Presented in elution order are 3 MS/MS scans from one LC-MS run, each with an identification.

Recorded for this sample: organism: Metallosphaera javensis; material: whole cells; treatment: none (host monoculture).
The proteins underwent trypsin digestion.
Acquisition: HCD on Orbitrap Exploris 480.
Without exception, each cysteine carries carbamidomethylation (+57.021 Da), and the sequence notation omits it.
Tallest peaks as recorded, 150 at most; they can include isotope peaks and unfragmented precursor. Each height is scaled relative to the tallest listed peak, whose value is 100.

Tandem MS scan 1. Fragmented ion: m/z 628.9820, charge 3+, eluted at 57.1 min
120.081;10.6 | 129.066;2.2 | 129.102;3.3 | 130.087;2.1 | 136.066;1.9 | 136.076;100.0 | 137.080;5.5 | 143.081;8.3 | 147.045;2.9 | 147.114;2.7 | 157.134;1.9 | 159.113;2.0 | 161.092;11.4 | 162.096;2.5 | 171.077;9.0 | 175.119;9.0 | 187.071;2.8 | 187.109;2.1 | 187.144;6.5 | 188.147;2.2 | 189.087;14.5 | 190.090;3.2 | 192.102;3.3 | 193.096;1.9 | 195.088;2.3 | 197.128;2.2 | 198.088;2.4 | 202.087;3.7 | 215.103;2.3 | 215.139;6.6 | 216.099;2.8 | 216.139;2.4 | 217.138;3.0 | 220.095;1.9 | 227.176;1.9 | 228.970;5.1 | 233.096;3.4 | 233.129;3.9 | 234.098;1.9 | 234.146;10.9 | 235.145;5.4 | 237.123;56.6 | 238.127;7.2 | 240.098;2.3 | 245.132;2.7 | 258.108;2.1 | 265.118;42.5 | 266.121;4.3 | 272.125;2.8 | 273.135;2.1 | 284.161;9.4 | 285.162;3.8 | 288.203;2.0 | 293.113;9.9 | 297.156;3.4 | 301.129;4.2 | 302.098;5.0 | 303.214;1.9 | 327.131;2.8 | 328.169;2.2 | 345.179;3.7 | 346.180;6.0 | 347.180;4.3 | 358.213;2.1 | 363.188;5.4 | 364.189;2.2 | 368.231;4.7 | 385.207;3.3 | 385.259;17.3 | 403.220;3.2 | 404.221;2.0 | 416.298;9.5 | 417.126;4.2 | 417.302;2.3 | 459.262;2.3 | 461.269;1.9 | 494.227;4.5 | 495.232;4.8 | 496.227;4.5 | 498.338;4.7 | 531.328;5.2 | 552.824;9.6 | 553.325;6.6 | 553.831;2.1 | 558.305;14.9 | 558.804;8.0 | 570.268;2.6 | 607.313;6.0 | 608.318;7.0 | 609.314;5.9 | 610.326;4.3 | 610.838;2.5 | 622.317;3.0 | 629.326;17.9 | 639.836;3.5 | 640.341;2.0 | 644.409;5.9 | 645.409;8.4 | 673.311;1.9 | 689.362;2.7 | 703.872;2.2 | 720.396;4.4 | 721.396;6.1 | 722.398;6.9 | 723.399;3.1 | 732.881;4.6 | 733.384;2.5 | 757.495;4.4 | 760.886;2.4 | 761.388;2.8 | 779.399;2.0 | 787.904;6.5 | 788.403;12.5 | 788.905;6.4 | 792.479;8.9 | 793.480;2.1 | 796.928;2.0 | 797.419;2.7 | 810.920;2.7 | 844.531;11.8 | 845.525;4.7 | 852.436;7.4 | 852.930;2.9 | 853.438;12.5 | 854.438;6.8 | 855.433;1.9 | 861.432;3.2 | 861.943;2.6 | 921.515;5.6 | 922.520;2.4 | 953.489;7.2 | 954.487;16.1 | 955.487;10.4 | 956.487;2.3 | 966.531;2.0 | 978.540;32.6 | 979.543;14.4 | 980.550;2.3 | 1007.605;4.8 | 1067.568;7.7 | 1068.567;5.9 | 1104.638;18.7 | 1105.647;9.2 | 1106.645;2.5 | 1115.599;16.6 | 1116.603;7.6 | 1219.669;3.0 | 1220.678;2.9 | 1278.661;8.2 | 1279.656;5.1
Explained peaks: 175.119 (y1) | 288.203 (y2) | 385.259 (y3) | 498.338 (y4) | 645.409 (y5) | 792.479 (y6) | 921.515 (y7) | 461.269 (y7^2) | 978.540 (y8) | 1115.599 (y9) | 558.305 (y9^2) | 1278.661 (y10) | 639.836 (y10^2) | 689.362 (y11^2) | 732.881 (y12^2) | 796.928 (y13^2) | 861.432 (y14^2) | 293.113 (b2) | 368.231 (y3-NH3) | 787.904 (y13-H2O^2) | 788.403 (y13-NH3^2) | 852.436 (y14-H2O^2) | 265.118 (a2) | 159.113 (SV-CO internal) | 187.071 (GE internal) | 187.109 (SV internal) | 195.088 (HG internal) | 198.088 (QS-H2O internal) | 216.099 (QS internal) | 240.098 (EQ-H2O internal) | 258.108 (EQ internal) | 273.135 (YH-CO internal) | 301.129 (YH internal) | 358.213 (FIP internal) | 120.081 (immonium F) | 136.076 (immonium Y) | 137.080 (immonium Y 13C) | 266.121 (a2 13C) | 558.804 (y9^2 13C) | 640.341 (y10^2 13C) | 733.384 (y12^2 13C) | 788.905 (y13-NH3^2 13C) | 793.480 (y6 13C) | 922.520 (y7 13C) | 979.543 (y8 13C) | 980.550 (y8 13C2) | 1116.603 (y9 13C) | 1279.656 (y10 13C)
Match: YEQSVYHGEFFIPLR [high]

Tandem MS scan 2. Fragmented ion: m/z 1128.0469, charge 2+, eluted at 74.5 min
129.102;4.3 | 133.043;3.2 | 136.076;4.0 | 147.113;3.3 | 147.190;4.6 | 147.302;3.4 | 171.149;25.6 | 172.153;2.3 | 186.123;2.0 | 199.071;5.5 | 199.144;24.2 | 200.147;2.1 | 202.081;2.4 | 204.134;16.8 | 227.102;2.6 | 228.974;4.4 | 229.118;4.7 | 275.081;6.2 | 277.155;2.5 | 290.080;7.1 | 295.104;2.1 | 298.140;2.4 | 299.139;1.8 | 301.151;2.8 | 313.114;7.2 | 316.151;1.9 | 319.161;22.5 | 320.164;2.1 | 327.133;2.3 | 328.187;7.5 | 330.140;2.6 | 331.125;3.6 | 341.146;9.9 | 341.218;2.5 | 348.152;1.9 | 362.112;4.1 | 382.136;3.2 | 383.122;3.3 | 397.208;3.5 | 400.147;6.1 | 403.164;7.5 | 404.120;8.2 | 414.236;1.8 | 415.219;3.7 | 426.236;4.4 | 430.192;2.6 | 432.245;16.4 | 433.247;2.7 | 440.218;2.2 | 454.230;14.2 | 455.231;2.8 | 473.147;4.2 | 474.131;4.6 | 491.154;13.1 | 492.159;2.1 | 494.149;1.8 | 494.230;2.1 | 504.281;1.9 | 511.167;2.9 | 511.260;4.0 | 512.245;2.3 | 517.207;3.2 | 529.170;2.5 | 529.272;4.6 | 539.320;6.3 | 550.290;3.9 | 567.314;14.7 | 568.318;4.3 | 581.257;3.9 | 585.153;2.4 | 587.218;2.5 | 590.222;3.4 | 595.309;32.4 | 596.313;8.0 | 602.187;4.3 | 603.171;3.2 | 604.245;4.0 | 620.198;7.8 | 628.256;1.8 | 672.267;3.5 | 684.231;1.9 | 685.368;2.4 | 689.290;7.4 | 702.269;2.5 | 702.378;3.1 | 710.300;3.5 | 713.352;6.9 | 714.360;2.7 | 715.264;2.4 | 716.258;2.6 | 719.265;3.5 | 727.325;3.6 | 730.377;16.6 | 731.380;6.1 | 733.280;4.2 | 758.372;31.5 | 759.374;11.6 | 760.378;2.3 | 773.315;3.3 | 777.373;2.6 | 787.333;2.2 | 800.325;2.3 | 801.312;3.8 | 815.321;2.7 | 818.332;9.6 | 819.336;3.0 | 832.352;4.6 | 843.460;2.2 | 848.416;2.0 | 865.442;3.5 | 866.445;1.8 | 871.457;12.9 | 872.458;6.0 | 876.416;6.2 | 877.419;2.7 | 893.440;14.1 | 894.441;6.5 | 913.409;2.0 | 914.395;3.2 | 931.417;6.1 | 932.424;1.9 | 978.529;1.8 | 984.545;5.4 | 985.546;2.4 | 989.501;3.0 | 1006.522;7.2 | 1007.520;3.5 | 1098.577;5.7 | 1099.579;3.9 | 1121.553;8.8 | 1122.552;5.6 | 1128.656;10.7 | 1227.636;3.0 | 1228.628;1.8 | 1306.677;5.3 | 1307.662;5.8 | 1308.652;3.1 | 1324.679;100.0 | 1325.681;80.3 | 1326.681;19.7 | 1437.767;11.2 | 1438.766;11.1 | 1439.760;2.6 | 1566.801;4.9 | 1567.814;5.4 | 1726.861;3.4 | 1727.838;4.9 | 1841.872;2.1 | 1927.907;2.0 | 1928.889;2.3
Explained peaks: 147.113 (y1) | 204.134 (y2) | 319.161 (y3) | 432.245 (y4) | 595.309 (y5) | 758.372 (y6) | 871.457 (y7) | 984.545 (y8) | 1098.577 (y9) | 1227.636 (y10) | 1324.679 (y11) | 1437.767 (y12) | 1566.801 (y13) | 1927.907 (y16) | 199.144 (b2) | 328.187 (b3) | 415.219 (b4) | 689.290 (b6) | 818.332 (b7) | 931.417 (b8) | 129.102 (y1-H2O) | 186.123 (y2-H2O) | 301.151 (y3-H2O) | 414.236 (y4-H2O) | 1306.677 (y11-H2O) | 1307.662 (y11-NH3) | 397.208 (b4-H2O) | 672.267 (b6-NH3) | 800.325 (b7-H2O) | 801.312 (b7-NH3) | 913.409 (b8-H2O) | 914.395 (b8-NH3) | 171.149 (a2) | 202.081 (SN internal) | 227.102 (PE internal) | 229.118 (VE internal) | 275.081 (NC internal) | 277.155 (LY internal) | 290.080 (CE internal) | 298.140 (VES-H2O internal) | 299.139 (YY-CO internal) | 313.114 (ESN-H2O internal) | 316.151 (VES internal) | 327.133 (YY internal) | 331.125 (ESN internal) | 341.146 (PEN internal) | 341.218 (NLL internal) | 362.112 (SNC internal) | 403.164 (CEI internal) | 404.120 (NCE internal) | 430.192 (VESN internal) | 440.218 (LYY internal) | 454.230 (IPEN internal) | 491.154 (ESNC internal) | 504.281 (NLLY internal) | 517.207 (NCEI internal) | 567.314 (PENLL internal) | 730.377 (PENLLY internal) | 133.043 (immonium C(cam)) | 136.076 (immonium Y) | 172.153 (a2 13C) | 200.147 (b2 13C) | 320.164 (y3 13C) | 433.247 (y4 13C) | 455.231 (IPEN internal 13C) | 492.159 (ESNC internal 13C) | 568.318 (PENLL internal 13C) | 596.313 (y5 13C) | 731.380 (PENLLY internal 13C) | 759.374 (y6 13C) | 760.378 (y6 13C2) | 819.336 (b7 13C) | 872.458 (y7 13C) | 932.424 (b8 13C) | 985.546 (y8 13C) | 1099.579 (y9 13C) | 1325.681 (y11 13C) | 1326.681 (y11 13C2) | 1438.766 (y12 13C) | 1439.760 (y12 13C2) | 1567.814 (y13 13C)
Match: VVESNCEIPENLLYYIDGK [high]

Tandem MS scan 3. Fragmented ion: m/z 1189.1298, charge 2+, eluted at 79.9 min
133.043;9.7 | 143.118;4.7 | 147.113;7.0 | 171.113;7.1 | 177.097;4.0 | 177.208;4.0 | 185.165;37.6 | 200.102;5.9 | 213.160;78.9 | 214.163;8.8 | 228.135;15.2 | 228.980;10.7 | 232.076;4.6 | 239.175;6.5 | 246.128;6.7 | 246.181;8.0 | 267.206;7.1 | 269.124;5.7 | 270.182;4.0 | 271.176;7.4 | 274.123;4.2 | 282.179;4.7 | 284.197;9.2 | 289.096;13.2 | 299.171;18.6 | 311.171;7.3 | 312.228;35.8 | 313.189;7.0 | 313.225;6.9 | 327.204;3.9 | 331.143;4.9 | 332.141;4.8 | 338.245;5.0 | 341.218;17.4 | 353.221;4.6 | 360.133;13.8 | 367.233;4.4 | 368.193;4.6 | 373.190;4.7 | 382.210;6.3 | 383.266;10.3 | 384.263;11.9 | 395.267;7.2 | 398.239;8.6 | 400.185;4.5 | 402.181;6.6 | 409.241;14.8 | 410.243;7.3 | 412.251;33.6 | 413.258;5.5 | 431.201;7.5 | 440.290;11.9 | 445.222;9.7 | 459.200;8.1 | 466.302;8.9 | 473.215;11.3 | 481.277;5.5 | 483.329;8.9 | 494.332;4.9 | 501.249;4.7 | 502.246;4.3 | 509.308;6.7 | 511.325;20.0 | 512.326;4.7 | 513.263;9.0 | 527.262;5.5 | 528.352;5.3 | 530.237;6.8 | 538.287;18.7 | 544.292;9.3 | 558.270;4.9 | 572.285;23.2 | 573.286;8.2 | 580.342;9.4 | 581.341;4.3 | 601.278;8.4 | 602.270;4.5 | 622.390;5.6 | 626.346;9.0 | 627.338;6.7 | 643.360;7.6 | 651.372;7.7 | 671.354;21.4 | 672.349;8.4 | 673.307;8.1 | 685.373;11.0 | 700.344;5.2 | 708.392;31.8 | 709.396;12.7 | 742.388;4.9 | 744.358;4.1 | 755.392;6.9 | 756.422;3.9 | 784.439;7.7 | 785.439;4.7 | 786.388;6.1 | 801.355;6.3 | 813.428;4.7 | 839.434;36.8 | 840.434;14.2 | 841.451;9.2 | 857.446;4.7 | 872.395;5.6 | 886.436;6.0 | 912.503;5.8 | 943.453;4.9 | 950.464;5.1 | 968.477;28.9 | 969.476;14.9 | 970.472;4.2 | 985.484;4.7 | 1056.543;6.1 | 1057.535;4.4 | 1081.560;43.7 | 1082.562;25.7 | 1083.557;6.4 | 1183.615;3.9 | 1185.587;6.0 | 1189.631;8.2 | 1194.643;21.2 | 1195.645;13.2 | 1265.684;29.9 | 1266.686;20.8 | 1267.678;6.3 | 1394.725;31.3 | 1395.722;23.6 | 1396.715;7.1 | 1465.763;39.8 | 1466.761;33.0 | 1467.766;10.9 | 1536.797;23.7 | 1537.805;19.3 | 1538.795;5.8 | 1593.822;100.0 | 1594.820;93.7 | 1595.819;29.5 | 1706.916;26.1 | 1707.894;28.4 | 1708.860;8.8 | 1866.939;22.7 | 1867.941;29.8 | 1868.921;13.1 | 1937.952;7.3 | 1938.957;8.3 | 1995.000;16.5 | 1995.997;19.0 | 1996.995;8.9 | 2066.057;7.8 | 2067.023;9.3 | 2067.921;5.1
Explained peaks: 147.113 (y1) | 246.181 (y2) | 409.241 (y3) | 538.287 (y4) | 651.372 (y5) | 708.392 (y6) | 839.434 (y7) | 968.477 (y8) | 1081.560 (y9) | 1194.643 (y10) | 1265.684 (y11) | 1394.725 (y12) | 1465.763 (y13) | 1536.797 (y14) | 1593.822 (y15) | 1706.916 (y16) | 1866.939 (y17) | 1995.000 (y19) | 213.160 (b2) | 312.228 (b3) | 383.266 (b4) | 440.290 (b5) | 511.325 (b6) | 671.354 (b7) | 784.439 (b8) | 912.503 (b10) | 1183.615 (b13) | 950.464 (y8-H2O) | 185.165 (a2) | 483.329 (a6) | 643.360 (a7) | 143.118 (VA-CO internal) | 171.113 (VA internal) | 200.102 (AGA internal) | 228.135 (VAG internal) | 232.076 (AC internal) | 246.128 (CI-CO internal) | 274.123 (CI internal) | 284.197 (LVA internal) | 289.096 (GAC internal) | 299.171 (VAGA internal) | 313.189 (IGAA internal) | 331.143 (CIG internal) | 341.218 (LVAG internal) | 360.133 (AGAC internal) | 402.181 (GACI internal) | 133.043 (immonium C(cam)) | 214.163 (b2 13C) | 410.243 (y3 13C) | 512.326 (b6 13C) | 709.396 (y6 13C) | 785.439 (b8 13C) | 840.434 (y7 13C) | 969.476 (y8 13C) | 970.472 (y8 13C2) | 1082.562 (y9 13C) | 1083.557 (y9 13C2) | 1195.645 (y10 13C) | 1266.686 (y11 13C) | 1395.722 (y12 13C) | 1396.715 (y12 13C2) | 1466.761 (y13 13C) | 1467.766 (y13 13C2) | 1537.805 (y14 13C) | 1594.820 (y15 13C) | 1595.819 (y15 13C2) | 1867.941 (y17 13C) | 1995.997 (y19 13C) | 1996.995 (y19 13C2)
Match: VLVAGACIGAAEAILEMGLEYVK [high]